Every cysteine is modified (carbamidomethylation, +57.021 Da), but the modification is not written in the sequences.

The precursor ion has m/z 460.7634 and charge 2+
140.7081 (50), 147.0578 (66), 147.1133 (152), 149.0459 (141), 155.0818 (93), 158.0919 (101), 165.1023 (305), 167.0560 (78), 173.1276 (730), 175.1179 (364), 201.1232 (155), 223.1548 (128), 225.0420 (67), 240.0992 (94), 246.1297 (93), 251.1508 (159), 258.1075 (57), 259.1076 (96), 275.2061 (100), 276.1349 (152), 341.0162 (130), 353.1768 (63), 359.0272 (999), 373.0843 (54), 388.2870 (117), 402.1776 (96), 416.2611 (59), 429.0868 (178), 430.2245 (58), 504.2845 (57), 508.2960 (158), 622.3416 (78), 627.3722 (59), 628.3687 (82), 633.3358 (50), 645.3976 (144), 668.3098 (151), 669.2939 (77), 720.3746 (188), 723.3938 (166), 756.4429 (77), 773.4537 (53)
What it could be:
1. FQQELKK, almost certain
PTMs: none
Monoisotopic mass: 919.5127 Da
Precursor error: -0.5 ppm
Precursor neutral mass: 919.512 Da
Assigned peaks: y1 (147.1133) | b2-17 (259.1076) | y2 (275.2061) | b2 (276.1349) | y3 (388.2870) | y5-18 (627.3722) | y5-17 (628.3687) | y5 (645.3976) | y6 (773.4537)

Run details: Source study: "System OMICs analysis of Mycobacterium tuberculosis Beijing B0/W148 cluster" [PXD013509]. The sample derives from Mycobacterium tuberculosis. Recorded for this sample: material: cells; medium: Middlebrook 7H9 with OADC; extract: whole-cell lysate, in-gel trypsin digest. Protease: trypsin. The spectra were recorded on Q Exactive.